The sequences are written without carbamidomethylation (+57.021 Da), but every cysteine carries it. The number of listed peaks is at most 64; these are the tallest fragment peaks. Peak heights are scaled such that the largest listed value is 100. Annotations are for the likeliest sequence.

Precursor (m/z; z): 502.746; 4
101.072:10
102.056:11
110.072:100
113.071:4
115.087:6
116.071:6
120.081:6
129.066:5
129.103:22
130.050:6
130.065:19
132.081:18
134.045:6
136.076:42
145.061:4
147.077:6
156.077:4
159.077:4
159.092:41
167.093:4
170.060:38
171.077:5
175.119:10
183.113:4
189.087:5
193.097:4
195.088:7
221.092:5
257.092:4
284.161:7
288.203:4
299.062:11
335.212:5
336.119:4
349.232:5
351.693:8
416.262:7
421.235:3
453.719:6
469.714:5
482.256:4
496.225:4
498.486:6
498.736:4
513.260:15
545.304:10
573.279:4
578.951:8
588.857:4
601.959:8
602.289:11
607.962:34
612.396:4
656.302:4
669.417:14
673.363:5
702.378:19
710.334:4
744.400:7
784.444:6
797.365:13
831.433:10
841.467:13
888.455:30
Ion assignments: 175.119 (y1 +R), 288.203 (y2 +L), 416.262 (y3 +Q), 545.304 (y4 +E), 673.363 (y5 +Q), 744.400 (y6 +A), 831.433 (y7 +S), 888.455 (y8 +G), 513.260 (y9(2+) +H), 578.951 (y16(3+)), 607.962 (y17(3+) +S), 573.279 (y10-NH3(2+)), 498.486 (prec-NH3(4+)), 145.061 (internal SG), 159.077 (internal SA), 167.093 (internal HG-CO), 195.088 (internal HG), 101.072 (Q immonium), 102.056 (E immonium), 110.072 (H immonium), 159.092 (W immonium), 498.736 (prec-NH3(4+) iso1)
Top hit: WSGSASRNHHGSAQEQLR (prob. 99%)
Modified residues: none
Formula: C82H126N32O28
Calculated monoisotopic mass: 2006.9419 Da
Intensity explained: 47%
Bonds covered: 11 of 17
Protein's organism: Homo sapiens
Precursor neutral mass: 2006.955 Da
Order not shown by the fragments: G3-H9

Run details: Sample from Homo sapiens. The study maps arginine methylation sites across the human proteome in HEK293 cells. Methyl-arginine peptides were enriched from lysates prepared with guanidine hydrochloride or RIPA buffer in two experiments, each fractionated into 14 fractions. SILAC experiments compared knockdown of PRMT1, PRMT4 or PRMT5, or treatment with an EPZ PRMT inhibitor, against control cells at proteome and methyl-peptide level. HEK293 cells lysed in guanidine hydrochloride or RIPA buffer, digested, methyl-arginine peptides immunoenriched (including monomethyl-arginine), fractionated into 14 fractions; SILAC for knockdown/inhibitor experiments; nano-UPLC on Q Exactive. Recorded for this sample: strain: HEK293; material: cells; method: SILAC labelling; fraction: 01. The protease used was trypsin. Precursor fragmentation: HCD.